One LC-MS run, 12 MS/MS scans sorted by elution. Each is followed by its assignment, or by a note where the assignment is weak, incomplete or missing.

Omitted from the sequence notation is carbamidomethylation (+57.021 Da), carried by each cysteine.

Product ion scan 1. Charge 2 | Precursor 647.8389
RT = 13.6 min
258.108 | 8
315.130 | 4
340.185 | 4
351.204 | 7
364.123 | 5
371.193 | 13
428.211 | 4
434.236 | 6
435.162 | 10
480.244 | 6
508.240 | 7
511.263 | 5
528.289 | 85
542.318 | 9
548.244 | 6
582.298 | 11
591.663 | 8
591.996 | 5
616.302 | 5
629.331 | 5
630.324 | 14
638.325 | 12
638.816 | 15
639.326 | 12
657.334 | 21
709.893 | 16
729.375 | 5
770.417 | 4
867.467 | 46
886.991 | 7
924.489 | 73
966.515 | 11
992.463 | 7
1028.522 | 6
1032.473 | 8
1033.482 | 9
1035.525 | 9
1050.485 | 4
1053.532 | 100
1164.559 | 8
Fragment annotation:
y9	1053.532
y4	528.289
y8	924.489
y7	867.467
y5	657.334
b3	371.193
precursor-NH3^2	639.326
y10-H2O^2	582.298
y9-H2O	1035.525
int(QE)	258.108
y10-NH3	1164.559
b5-NH3	508.240
y7^2	434.236
y4-NH3	511.263
int(QEG)	315.130
y6	770.417
b4	428.211
int(PLE)	340.185
Putative peptide: LQEGPLEPQQR
Probability correct: 99%
Formula: C55H91N17O19
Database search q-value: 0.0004
Peptide ends: one end was not made by the enzyme

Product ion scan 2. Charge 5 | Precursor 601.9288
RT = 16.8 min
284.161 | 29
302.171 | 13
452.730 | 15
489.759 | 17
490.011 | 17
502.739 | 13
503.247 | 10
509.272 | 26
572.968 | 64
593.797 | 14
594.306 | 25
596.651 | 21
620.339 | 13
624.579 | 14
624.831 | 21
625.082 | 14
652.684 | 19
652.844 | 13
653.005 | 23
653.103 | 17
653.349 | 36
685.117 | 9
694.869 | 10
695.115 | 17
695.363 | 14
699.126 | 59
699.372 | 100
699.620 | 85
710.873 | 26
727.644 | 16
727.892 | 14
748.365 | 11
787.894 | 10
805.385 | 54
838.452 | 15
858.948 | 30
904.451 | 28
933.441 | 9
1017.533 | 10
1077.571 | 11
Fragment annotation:
y16^3	572.968
y12-H2O^2	653.349
y16^2	858.948
y13^2	710.873
int(PATPAA)	509.272
y17^3	596.651
y19^3	652.684
Putative peptide: VLGQLNRPATPAAPAQPAGPRPNAAREER
Probability correct: 45%

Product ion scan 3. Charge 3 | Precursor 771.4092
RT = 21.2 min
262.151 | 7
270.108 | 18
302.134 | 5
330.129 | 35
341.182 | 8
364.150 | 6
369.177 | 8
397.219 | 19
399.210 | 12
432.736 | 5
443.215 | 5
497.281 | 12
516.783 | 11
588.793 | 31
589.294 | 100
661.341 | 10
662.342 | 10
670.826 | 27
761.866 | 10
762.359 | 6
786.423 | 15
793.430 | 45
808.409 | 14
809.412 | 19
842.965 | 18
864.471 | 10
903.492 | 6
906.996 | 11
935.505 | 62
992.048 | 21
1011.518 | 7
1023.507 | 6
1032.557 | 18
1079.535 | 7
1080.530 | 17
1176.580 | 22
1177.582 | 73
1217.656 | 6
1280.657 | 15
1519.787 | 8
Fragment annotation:
y10	935.505
y8	793.430
b3	330.129
y20^2	992.048
y8^2	397.219
y11	1032.557
y17^2	842.965
y16^2	786.423
b12	1280.657
y5	497.281
y11^2	516.783
y18^2	906.996
y9	864.471
b15	1519.787
int(ATPA)	341.182
b9	1011.518
y9^2	432.736
a3	302.134
b4	443.215
Putative peptide: DDVLGQLNRPATPAAPAQPAGPR
Probability correct: 99%
Formula: C99H162N32O32
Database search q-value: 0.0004
From protein: Dihydrolipoyllysine-residue succinyltransferase component of 2-oxoglutarate dehydrogenase complex (sucB, Q1CZK2)

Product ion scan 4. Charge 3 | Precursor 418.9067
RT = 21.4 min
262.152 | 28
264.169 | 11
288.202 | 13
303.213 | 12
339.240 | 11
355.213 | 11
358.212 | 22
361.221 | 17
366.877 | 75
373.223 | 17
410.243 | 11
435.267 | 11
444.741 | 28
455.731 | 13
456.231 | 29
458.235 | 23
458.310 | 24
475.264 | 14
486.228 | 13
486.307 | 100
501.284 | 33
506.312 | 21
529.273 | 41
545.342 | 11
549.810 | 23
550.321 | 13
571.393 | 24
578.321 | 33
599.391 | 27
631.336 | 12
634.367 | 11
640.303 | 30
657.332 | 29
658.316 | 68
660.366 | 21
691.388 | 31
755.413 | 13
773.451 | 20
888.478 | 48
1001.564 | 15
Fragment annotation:
y9^3	366.877
y7	888.478
y10^2	578.321
y8^2	501.284
y7^2	444.741
y9^2	549.810
y5	660.366
y6	773.451
y8	1001.564
y2	303.213
y4	545.342
y4-H2O^2	264.169
Putative peptide: VGPIDLDEIKR
Probability correct: 99%
Formula: C55H95N15O18
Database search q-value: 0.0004
Peptide ends: one end was not made by the enzyme

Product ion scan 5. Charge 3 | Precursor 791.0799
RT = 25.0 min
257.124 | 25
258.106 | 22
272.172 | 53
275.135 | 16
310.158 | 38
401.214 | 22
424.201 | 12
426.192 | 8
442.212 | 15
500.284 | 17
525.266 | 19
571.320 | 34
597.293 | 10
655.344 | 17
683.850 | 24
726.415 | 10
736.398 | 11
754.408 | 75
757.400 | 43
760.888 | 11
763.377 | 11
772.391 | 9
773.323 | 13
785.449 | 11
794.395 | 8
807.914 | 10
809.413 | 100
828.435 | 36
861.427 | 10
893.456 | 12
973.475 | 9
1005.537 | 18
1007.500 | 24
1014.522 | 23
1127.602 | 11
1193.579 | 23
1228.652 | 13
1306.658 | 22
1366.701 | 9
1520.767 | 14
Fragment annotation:
y13^2	809.413
b8	754.408
y2	272.172
y6	757.400
y7	828.435
y5	571.320
y10^2	683.850
y3	401.214
int(AGE)	258.106
int(PAAGEV)	525.266
b11	1005.537
y4	500.284
b7	655.344
int(SK[+226.0776])	442.212
y12	1520.767
int(SK[+226.0776]-H2O)	424.201
y12^2	760.888
b8-H2O	736.398
a8	726.415
b15^2	807.914
y10	1366.701
Putative peptide: KTPAAGEVPPGPSK[+226.0776]AWAVEPR
Probability correct: 90%
Formula: C107H167N29O30S
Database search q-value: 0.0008
From protein: DUF1444 domain-containing protein (MXAN_7048, Q1CWR2)

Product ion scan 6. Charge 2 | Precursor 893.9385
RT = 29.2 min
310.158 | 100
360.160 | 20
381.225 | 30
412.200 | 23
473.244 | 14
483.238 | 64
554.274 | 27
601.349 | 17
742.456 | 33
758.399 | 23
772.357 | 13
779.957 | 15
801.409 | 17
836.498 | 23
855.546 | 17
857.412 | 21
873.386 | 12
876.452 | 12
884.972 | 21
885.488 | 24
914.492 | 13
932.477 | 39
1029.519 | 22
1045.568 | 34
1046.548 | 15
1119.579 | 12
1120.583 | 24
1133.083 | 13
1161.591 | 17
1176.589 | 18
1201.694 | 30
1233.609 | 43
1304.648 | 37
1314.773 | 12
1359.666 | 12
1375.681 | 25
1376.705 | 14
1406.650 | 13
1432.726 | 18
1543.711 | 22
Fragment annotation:
b3	483.238
y10	1233.609
y11	1304.648
y3	381.225
b4	554.274
y12	1375.681
b2	412.200
b12	1543.711
y8	1029.519
y9	1176.589
y6	801.409
b11	1406.650
y7	914.492
b12^2	772.357
b7	873.386
Putative peptide: K[+226.0776]GAAGFDICFIHPK
Probability correct: 90%
Formula: C82H123N21O20S2
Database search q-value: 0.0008

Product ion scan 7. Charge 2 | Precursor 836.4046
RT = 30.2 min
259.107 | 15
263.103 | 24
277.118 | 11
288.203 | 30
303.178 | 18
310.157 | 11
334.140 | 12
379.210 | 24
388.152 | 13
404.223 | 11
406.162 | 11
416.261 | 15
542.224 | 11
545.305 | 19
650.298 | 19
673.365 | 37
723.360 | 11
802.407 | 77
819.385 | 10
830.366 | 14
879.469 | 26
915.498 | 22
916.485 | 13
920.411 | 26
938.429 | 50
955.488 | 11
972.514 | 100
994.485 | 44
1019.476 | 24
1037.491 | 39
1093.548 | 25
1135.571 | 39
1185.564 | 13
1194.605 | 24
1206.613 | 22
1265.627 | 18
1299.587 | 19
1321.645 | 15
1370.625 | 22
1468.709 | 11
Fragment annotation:
y8	994.485
y2	288.203
y7	879.469
y9	1093.548
y10	1194.605
y11	1265.627
b2-H2O	259.107
b3-H2O	388.152
b2	277.118
b3	406.162
Putative peptide: EFEATVDSEFLDIR as its M+1 isotope
Probability correct: 99%
Formula: C74H111N17O27
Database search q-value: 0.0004

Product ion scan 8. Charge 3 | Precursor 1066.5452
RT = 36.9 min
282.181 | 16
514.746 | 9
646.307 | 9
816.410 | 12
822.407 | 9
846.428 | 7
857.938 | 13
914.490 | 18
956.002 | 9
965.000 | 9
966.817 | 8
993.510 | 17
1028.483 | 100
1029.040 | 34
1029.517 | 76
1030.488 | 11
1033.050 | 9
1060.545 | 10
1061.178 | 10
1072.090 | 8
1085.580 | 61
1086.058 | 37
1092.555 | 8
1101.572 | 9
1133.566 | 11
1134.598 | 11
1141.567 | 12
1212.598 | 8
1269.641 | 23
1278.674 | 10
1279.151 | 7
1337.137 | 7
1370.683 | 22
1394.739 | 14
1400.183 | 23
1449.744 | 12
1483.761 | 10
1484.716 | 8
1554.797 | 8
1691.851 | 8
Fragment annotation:
y10	1028.483
b19^2	1085.580
b18^2	1029.040
y25^2	1400.183
y13	1269.641
y14	1370.683
b15^2	914.490
b17^2	993.510
b3-H2O	282.181
b14^2	857.938
y26^2	1449.744
y11	1141.567
y8	816.410
b9	1133.566
precursor-H2O^3	1060.545
y15	1483.761
b16^2	965.000
b16-H2O^2	956.002
y6	646.307
y21^2	1101.572
b13^2	822.407
y20^2	1033.050
y10^2	514.746
y26^3	966.817
y21-H2O^2	1092.555
y12	1212.598
y16	1554.797
y17	1691.851
y17^2	846.428
Putative peptide: ISVVGADK[+226.0776]HPLYHALTGAIPDAVGEGPMR
Probability correct: 85%
Formula: C142H225N39O41S2
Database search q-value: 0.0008

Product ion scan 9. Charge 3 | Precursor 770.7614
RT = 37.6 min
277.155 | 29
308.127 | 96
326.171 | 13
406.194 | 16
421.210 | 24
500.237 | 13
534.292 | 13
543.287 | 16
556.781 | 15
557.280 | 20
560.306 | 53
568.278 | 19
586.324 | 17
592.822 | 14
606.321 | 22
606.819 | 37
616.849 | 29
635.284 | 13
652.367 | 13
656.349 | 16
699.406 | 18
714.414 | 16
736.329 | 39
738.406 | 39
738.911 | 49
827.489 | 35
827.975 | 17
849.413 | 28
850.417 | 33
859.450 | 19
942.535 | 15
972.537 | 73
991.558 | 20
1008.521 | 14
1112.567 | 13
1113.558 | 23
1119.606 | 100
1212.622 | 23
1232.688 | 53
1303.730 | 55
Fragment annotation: none made
Putative peptide: unknown

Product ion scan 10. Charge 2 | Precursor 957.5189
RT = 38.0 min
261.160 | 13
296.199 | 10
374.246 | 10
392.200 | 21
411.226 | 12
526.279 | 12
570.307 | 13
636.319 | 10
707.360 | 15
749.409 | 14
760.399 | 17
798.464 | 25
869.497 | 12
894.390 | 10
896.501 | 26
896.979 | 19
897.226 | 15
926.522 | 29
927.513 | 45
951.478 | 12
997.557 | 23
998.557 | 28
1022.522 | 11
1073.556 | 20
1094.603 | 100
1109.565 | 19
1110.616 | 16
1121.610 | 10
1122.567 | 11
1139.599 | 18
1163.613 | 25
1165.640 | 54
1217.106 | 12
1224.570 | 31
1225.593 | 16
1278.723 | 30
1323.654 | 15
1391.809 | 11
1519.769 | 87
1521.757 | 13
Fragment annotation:
y8	1094.603
y9	1165.640
y10	1278.723
y7 13C	998.557
y6	896.501
y7	997.557
b3	392.200
b6	749.409
y11	1391.809
b5	636.319
Putative peptide: LMFMILAPTPK[+226.0776]VAQK
Probability correct: 75%
Also possible: LMFMILAPTPKVAQK[+226.0776] (prob. 10%)
These differ only in where the modification sits.
From protein: Translation initiation factor IF-3 (infC, P48516)

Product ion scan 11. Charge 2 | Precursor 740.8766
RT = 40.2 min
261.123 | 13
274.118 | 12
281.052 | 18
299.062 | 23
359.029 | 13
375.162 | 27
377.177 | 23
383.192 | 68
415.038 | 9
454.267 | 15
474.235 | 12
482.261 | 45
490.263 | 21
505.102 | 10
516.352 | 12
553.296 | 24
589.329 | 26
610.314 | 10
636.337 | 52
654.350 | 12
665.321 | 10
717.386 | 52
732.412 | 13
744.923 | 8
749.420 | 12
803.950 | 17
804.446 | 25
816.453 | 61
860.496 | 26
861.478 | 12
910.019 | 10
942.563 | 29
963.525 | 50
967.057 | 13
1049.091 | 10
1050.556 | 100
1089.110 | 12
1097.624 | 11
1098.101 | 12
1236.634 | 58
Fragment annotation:
y9	1050.556
y7	816.453
y10	1236.634
y6	717.386
y8	963.525
y8^2	482.261
y5	589.329
y3	377.177
y4	490.263
int(WS)	274.118
Putative peptide: MLWSFVQVLSDR
Probability correct: 90%
Formula: C68H105N17O18S
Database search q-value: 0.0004

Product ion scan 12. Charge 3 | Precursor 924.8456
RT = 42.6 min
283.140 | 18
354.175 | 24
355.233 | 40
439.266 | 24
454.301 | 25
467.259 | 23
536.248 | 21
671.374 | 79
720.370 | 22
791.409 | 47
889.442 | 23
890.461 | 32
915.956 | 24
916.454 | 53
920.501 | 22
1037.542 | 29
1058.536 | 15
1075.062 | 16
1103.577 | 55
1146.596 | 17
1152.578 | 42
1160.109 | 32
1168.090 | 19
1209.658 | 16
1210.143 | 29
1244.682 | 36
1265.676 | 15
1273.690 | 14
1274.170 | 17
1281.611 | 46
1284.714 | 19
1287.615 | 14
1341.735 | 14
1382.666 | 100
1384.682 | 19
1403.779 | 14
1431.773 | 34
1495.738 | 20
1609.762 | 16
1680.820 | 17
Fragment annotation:
y13^2	671.374
y21^2	1103.577
b3	355.233
y12	1244.682
b13	1431.773
y22^2	1160.109
b4	454.301
y8	920.501
b12	1284.714
y20^2	1075.062
y23^2	1209.658
y24^2	1273.690
y13	1341.735
a13	1403.779
Putative peptide: IIQVLGPVVDVEFPPGGLPEVYTALK, carrying a sodium ion in place of a proton (+21.982 Da) at an undetermined site
Probability correct: 40%

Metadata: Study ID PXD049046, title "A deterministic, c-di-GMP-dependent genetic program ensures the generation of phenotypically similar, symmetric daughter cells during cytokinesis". Derived from Myxococcus xanthus. Sample details: material: cells; treatment: biotin 100 µM and cephalexin 35 µg/ml; time: 4 h; medium: 1% CTT liquid medium; extract: streptavidin enrichment of biotinylated proteins, on-bead tryptic digest. The peptides result from digestion with trypsin. Data were collected with HCD fragmentation on Orbitrap Exploris 480.